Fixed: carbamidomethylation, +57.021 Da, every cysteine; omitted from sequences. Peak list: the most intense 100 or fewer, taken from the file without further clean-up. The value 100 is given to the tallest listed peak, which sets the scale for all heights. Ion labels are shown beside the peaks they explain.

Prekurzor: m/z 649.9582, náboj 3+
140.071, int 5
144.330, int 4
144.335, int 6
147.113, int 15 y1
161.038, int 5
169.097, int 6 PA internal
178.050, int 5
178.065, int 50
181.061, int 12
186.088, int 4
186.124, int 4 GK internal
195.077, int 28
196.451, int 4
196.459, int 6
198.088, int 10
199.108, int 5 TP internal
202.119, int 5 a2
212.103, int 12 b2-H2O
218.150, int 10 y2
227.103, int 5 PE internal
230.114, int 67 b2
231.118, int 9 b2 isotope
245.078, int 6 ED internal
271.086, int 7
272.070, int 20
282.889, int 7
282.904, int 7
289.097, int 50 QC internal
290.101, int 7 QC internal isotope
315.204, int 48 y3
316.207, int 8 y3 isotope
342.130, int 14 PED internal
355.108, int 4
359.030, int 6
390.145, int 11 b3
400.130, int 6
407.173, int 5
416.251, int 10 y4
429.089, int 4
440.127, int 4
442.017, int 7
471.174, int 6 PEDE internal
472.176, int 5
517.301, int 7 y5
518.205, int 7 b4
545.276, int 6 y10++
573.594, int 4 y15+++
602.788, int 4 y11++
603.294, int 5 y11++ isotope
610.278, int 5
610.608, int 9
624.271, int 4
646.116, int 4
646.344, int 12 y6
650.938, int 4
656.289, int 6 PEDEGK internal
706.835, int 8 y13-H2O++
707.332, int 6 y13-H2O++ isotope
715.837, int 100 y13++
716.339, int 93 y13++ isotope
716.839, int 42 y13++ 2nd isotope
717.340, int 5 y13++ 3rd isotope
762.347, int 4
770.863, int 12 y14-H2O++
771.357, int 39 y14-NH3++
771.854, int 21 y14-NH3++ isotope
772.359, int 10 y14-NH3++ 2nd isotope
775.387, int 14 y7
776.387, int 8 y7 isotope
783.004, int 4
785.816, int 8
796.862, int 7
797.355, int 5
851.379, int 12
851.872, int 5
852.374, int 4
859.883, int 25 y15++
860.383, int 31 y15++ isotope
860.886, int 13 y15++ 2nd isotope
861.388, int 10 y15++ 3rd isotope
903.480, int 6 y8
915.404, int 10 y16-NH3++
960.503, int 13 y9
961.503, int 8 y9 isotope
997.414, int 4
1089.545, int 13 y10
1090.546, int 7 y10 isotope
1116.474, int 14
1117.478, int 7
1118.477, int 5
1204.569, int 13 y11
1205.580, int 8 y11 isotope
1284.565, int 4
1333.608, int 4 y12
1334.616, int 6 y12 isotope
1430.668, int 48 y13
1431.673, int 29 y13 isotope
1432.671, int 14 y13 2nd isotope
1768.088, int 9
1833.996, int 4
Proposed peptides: {"TQCQPEDEGKEETTPAK": "99%"}
Modifications: only the fixed ones
Explained intensity: 74%
Backbone bonds with an ion: 15 of 16
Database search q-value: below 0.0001
Protein: Trichohyalin-like (LOC115580185, A0A671TIU8)
Position in protein: 2217-2233
Species: Sparus aurata
Order not fixed by the main ion series: T1-Q2

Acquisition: The sample is from Sparus aurata. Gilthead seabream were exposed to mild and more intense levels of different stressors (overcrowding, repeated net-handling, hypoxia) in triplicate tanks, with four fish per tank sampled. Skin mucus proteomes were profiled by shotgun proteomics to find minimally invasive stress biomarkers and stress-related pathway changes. Conditions of this sample: material: skin mucus; treatment: hypoxia. Proteins were proteolysed with trypsin. Spectra from Q Exactive.